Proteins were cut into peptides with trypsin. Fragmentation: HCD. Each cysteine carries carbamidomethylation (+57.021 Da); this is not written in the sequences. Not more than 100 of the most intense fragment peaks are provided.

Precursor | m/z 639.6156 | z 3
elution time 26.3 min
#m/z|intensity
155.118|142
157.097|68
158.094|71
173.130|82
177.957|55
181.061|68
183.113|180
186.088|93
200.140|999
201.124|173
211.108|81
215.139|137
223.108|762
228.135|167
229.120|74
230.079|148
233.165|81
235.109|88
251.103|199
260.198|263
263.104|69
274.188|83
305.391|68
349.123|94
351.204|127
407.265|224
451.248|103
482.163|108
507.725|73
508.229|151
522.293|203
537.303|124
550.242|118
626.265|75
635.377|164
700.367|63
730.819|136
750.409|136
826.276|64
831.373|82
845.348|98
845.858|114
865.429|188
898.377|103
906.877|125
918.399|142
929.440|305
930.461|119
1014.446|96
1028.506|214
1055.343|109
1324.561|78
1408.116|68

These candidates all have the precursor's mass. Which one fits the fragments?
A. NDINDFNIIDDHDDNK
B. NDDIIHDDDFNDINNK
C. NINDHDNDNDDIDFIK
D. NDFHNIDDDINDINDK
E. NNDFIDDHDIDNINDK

Select C (NINDHDNDNDDIDFIK). Matched fragment ions of the b and y series: 2 for A, 1 for B, 9 for C, 1 for D and 0 for E.

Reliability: 99%
Interpreted peaks:
  260.198 y2 +IK
  407.265 y3 +F
  522.293 y4 +D
  635.377 y5 +I
  750.409 y6 +D
  865.429 y7 +D
  730.819 y12++
  845.348 y14++ +ND
  228.135 b2 +NI
  211.108 b2-NH3
  200.140 a2
  482.163 int NDHD